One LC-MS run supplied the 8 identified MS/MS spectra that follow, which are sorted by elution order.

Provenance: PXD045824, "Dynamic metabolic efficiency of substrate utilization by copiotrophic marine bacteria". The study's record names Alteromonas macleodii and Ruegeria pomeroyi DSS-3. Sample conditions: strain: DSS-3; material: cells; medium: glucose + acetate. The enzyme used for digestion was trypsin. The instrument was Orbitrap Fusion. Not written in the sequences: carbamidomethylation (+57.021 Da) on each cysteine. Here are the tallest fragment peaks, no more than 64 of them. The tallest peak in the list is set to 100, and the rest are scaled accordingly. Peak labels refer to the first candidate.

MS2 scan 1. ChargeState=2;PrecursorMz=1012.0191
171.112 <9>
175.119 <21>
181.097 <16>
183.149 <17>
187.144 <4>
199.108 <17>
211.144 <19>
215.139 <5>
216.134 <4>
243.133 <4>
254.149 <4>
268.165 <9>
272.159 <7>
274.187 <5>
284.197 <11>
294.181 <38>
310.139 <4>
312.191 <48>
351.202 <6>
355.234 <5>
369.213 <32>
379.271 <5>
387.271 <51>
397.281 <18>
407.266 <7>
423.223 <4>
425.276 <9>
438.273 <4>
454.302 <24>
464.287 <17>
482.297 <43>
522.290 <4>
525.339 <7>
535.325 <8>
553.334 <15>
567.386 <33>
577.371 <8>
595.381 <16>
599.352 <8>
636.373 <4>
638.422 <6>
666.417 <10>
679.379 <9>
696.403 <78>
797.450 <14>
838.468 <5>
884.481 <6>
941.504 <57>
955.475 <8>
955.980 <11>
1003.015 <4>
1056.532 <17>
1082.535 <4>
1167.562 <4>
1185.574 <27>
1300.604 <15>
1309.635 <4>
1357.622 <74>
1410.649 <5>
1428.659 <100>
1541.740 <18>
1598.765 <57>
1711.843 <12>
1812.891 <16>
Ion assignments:
175.119 → y1 +R
274.187 → y2 +V
387.271 → y3 +L
599.352 → y5 +PD
696.403 → y6 +P
797.450 → y7 +T
884.481 → y8 +S
941.504 → y9 +G
1056.532 → y10 +D
1185.574 → y11 +E
1300.604 → y12 +D
1357.622 → y13 +G
1428.659 → y14 +A
1541.740 → y15 +I
1598.765 → y16 +G
1711.843 → y17 +L
1812.891 → y18 +T
955.475 → y19++ +P
211.144 → b2 +LP
312.191 → b3 +T
425.276 → b4 +L
482.297 → b5 +G
595.381 → b6 +I
666.417 → b7 +A
838.468 → b9 +GD
1082.535 → b11 +ED
679.379 → y6-NH3
1167.562 → y11-H2O
1410.649 → y14-H2O
294.181 → b3-H2O
407.266 → b4-H2O
464.287 → b5-H2O
577.371 → b6-H2O
1309.635 → b14-H2O
183.149 → a2
284.197 → a3
397.281 → a4
454.302 → a5
567.386 → a6
638.422 → a7
1003.015 → precursor-H2O++
171.112 → int(LG)
181.097 → int(PT-H2O)
187.144 → int(TL-CO)
199.108 → int(PT)
215.139 → int(TL)
254.149 → int(TLG-H2O)
272.159 → int(TLG)
310.139 → int(PPD)
355.234 → int(LGIA)
369.213 → int(PTLG)
423.223 → int(PPDL)
522.290 → int(PPDLV)
553.334 → int(PTLGIA)
955.980 → y19++ isotope
Match: LPTLGIAGDEDGSTPPDLVR - 0.99

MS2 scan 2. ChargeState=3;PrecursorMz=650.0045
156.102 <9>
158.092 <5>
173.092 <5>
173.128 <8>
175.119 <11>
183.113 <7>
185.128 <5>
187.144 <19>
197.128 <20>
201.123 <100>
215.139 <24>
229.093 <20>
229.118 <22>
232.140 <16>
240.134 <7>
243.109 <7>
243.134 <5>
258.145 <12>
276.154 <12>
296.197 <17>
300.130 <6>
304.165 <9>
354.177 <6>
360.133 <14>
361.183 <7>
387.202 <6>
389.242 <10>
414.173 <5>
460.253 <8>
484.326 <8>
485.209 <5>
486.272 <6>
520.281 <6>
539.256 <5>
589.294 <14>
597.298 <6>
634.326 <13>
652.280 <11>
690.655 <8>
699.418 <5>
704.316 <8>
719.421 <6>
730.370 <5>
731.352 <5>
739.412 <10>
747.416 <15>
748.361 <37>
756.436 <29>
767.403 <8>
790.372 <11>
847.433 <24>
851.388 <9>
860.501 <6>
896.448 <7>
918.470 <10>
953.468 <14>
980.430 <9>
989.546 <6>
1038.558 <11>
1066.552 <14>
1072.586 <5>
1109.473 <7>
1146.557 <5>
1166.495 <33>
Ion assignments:
276.154 → y2 +EK
389.242 → y3 +I
520.281 → y4 +M
634.326 → y5 +N
748.361 → y6 +N
847.433 → y7 +V
918.470 → y8 +A
1146.557 → y11 +GGN
215.139 → b2 +IT
258.145 → y2-H2O
197.128 → b2-H2O
296.197 → b3-H2O
187.144 → a2
229.093 → int(GGN)
243.109 → int(GNA)
300.130 → int(AGGN)
304.165 → int(VFG)
360.133 → int(NNM)
Match: ITVFGVGGAGGNAVNNMIEK - 0.90
Further peaks fit a co-eluting peptide: DILADLRPDDGIHGEEFDEVEGR (4+, m/z 650.06): y1 175.119, b2 229.118, y2 232.140, y3 361.183, y4 460.253, y5 589.294, y6 704.316, y7 851.388, y8 980.430, y9 1109.473, y10 1166.495

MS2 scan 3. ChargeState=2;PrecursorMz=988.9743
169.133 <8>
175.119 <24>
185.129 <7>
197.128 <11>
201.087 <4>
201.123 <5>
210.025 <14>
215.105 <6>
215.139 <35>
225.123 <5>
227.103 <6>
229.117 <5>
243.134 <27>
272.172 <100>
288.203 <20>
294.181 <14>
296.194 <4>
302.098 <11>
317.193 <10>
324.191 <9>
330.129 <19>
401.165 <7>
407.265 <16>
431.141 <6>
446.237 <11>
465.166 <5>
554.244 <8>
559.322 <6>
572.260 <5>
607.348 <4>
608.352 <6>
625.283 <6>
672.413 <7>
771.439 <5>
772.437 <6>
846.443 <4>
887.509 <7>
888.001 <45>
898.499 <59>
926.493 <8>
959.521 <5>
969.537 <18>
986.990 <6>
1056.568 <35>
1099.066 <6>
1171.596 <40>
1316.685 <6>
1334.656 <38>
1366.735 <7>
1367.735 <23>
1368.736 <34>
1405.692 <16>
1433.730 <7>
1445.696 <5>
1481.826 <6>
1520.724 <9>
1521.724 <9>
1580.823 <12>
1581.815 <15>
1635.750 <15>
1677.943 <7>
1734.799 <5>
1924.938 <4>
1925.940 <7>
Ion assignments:
175.119 → y1 +R
317.193 → y3 +AA
446.237 → y4 +E
559.322 → y5 +I
898.499 → y8 +PEL
969.537 → y9 +A
1056.568 → y10 +S
1171.596 → y11 +D
1334.656 → y12 +Y
1405.692 → y13 +A
1520.724 → y14 +D
1635.750 → y15 +D
243.134 → b2 +EI
572.260 → b5 +VDD
225.123 → b2-H2O
324.191 → b3-H2O
554.244 → b5-H2O
625.283 → b6-H2O
215.139 → a2
201.087 → int(EA)
227.103 → int(PE)
302.098 → int(DDA)
330.129 → int(VDD)
401.165 → int(VDDA)
1521.724 → y14 isotope
Match: EIVDDAYDSAPELIEAAR - 0.99

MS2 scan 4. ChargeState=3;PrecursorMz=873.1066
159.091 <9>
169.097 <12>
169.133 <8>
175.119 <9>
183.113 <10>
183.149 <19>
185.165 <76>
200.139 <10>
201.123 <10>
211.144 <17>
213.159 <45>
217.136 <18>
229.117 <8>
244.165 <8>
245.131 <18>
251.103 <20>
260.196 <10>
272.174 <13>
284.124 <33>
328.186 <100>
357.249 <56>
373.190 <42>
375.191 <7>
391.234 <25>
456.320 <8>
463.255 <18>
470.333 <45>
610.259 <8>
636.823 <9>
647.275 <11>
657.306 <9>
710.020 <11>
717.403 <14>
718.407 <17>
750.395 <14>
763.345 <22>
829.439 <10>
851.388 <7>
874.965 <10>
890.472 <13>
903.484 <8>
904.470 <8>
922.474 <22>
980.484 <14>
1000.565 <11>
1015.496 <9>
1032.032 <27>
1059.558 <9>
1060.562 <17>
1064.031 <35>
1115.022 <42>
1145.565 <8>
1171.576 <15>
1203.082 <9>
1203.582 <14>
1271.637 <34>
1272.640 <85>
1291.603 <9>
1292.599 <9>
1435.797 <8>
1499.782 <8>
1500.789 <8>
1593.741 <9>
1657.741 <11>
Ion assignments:
260.196 → y2 +IK
357.249 → y3 +P
470.333 → y4 +L
1499.782 → y14
750.395 → y14++
829.439 → y16++ +GT
922.474 → y17++ +W
1015.496 → y19++ +AD
1064.031 → y20++ +P
1145.565 → y21++ +Y
1203.082 → y22++ +D
213.159 → b2 +LV
328.186 → b3 +D
1435.797 → y14-CH4SO
890.472 → y17-CH4SO++
1032.032 → y20-CH4SO++
185.165 → a2
284.124 → int(PAD)
159.091 → imm(W)
1203.582 → y22++ isotope
1500.789 → y14 isotope
Match: LVDYPADWGTPGADRM[+15.9949]TGLDLPIK - 0.90
Further peaks fit a co-eluting peptide: LMQVPDGVADGFALGPR (2+, m/z 871.95): y1 175.119, b2 245.131, y2 272.174, b3 373.190, y7 717.403, y11 1059.558, y13 1271.637

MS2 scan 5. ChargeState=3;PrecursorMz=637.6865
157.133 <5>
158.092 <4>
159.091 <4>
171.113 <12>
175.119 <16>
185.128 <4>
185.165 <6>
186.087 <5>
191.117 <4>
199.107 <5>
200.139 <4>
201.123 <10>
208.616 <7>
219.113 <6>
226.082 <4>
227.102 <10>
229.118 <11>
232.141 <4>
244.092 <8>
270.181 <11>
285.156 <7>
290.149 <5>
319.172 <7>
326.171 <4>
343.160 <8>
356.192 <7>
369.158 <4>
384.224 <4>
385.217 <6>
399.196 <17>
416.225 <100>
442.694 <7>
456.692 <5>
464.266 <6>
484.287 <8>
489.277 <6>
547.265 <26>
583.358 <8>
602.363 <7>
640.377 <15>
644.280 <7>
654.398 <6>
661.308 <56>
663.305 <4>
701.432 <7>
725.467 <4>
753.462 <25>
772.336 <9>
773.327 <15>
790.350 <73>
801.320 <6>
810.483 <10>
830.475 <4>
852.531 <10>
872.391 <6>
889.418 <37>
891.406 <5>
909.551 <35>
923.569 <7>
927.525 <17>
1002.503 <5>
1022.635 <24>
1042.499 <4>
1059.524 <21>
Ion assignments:
175.119 → y1 +R
232.141 → y2 +G
319.172 → y3 +S
416.225 → y4 +P
208.616 → y4++
547.265 → y5 +M
661.308 → y6 +N
790.350 → y7 +E
889.418 → y8 +V
1002.503 → y9 +L
1059.524 → y10 +G
200.139 → b2 +AK
385.217 → b4 +AN
484.287 → b5 +V
583.358 → b6 +V
640.377 → b7 +G
753.462 → b8 +L
852.531 → b9 +V
909.551 → b10 +G
1022.635 → b11 +L
158.092 → y1-NH3
399.196 → y4-NH3
644.280 → y6-NH3
772.336 → y7-H2O
773.327 → y7-NH3
872.391 → y8-NH3
1042.499 → y10-NH3
725.467 → a8
186.087 → int(AN)
201.123 → int(VE-CO)
226.082 → int(EN-H2O)
229.118 → int(VE)
244.092 → int(EN)
270.181 → int(VGL)
285.156 → int(ANV)
343.160 → int(VEN)
384.224 → int(ANVV)
Match: AKANVVGLVGLVENMPSGR - 0.99
Further peaks fit a co-eluting peptide: AVISALAEAGVPEVIVTNR (3+, m/z 637.03): b2 171.113, y4 489.277, y5 602.363, y6 701.432, y7 830.475, y8 927.525

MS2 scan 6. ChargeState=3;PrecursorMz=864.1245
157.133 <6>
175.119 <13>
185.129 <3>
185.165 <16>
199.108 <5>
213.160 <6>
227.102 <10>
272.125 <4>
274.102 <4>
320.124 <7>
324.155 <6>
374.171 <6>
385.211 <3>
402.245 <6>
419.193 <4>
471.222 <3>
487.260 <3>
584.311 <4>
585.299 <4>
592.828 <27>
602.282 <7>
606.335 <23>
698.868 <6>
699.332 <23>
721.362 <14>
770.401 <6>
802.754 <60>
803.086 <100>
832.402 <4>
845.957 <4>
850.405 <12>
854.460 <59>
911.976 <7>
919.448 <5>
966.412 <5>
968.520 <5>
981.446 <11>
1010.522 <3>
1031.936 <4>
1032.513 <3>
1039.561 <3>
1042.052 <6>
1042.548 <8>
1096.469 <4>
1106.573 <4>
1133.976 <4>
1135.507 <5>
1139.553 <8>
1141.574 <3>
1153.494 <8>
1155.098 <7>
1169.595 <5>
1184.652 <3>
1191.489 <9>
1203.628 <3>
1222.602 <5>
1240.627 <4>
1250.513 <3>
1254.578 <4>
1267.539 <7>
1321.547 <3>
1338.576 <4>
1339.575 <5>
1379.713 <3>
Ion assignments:
175.119 → y1 +R
1184.652 → y11
592.828 → y11++
698.868 → y13++ +PD
854.460 → y16++ +PTL
911.976 → y17++ +D
968.520 → y18++ +L
1042.052 → y19++ +F
1106.573 → y20++ +E
1155.098 → y21++ +P
770.401 → y21+++
1203.628 → y22++ +P
802.754 → y22+++
185.129 → b2 +AI
584.311 → y11-NH3++
1379.713 → y13-NH3
157.133 → a2
324.155 → int(PPE)
374.171 → int(PEF)
471.222 → int(PPEF)
602.282 → int(PEFLD)
699.332 → int(PPEFLD)
803.086 → y22+++ isotope
1042.548 → y19++ isotope
Match: AIPPEFLDPTLPDGSANPLSQVRR - 0.90

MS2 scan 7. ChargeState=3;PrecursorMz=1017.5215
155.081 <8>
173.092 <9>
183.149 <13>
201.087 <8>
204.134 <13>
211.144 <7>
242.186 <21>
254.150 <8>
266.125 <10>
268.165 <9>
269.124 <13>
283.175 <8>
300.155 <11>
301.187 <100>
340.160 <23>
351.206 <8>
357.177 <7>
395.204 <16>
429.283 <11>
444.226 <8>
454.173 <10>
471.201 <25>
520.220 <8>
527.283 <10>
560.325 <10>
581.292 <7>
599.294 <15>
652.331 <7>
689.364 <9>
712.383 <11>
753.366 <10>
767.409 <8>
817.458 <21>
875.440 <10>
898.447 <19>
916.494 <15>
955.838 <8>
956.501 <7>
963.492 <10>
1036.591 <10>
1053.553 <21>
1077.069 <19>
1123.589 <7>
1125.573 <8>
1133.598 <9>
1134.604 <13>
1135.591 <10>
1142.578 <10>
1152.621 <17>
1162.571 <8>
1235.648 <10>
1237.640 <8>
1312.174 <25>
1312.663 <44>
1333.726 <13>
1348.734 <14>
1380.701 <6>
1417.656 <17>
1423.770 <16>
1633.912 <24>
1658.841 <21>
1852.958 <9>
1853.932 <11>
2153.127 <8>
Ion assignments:
204.134 → y2 +GK
301.187 → y3 +P
429.283 → y4 +K
560.325 → y5 +M
689.364 → y6 +E
916.494 → y8 +NI
1053.553 → y9 +H
527.283 → y9++
1152.621 → y10 +V
1423.770 → y13 +GTI
712.383 → y13++
1633.912 → y15 +PI
817.458 → y15++
2153.127 → y20
1077.069 → y20++
1312.174 → y25++
300.155 → b3 +ADI
767.409 → b8
898.447 → b9 +M
1142.578 → b11 +PF
1417.656 → b14 +SGM
283.175 → y3-H2O
1134.604 → y10-H2O
1135.591 → y10-NH3
1348.734 → y12-H2O
1133.598 → y21-H2O++
254.150 → b5-H2O++
155.081 → int(PG)
183.149 → int(PI-CO)
211.144 → int(PI)
242.186 → int(IK)
268.165 → int(PIG)
269.124 → int(PGN)
340.160 → int(PGNA)
357.177 → int(NIE)
471.201 → int(PGNAM)
520.220 → int(PFSGM)
Match: ADIKPGNAMPFSGMPIGTIVHNIEMKPGK - 0.99

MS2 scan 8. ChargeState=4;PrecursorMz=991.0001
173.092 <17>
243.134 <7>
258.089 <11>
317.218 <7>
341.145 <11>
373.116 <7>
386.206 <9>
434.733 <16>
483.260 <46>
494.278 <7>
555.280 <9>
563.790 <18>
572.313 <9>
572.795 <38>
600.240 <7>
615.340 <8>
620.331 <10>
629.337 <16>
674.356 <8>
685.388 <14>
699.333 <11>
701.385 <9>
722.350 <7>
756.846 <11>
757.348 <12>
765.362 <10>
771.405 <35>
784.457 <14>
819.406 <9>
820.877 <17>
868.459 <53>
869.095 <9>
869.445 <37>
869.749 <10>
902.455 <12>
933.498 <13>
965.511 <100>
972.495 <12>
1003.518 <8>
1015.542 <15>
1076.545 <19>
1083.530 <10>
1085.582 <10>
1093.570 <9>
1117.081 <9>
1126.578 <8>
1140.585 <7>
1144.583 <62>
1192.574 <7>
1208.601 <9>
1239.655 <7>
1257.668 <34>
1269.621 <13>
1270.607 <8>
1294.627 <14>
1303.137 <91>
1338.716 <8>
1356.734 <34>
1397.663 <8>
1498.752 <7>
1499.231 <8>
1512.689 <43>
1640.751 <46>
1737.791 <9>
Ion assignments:
317.218 → y3 +AVK
674.356 → y6 +PME
771.405 → y7 +P
386.206 → y7++
868.459 → y8 +P
434.733 → y8++
965.511 → y9 +P
483.260 → y9++
1093.570 → y10 +Q
1208.601 → y11 +D
1003.518 → y17++
1117.081 → y19++ +NL
1303.137 → y22++ +PCD
869.095 → y22+++
173.092 → b2 +TA
701.385 → b7
902.455 → b10 +GSG
1015.542 → b11 +I
1144.583 → b12 +E
572.795 → b12++
1257.668 → b13 +L
629.337 → b13++
1356.734 → b14 +V
1498.752 → b27++
1076.545 → y10-NH3
1294.627 → y22-NH3++
555.280 → b6-H2O
1126.578 → b12-H2O
563.790 → b12-H2O++
1239.655 → b13-H2O
620.331 → b13-H2O++
1338.716 → b14-H2O
243.134 → int(EL)
258.089 → int(PC)
341.145 → int(DQP)
373.116 → int(PCD)
600.240 → int(PCDNL)
Match: TATGELKGSGIELVPCDNLVDRIWQDQPPPPMEAVK - 0.90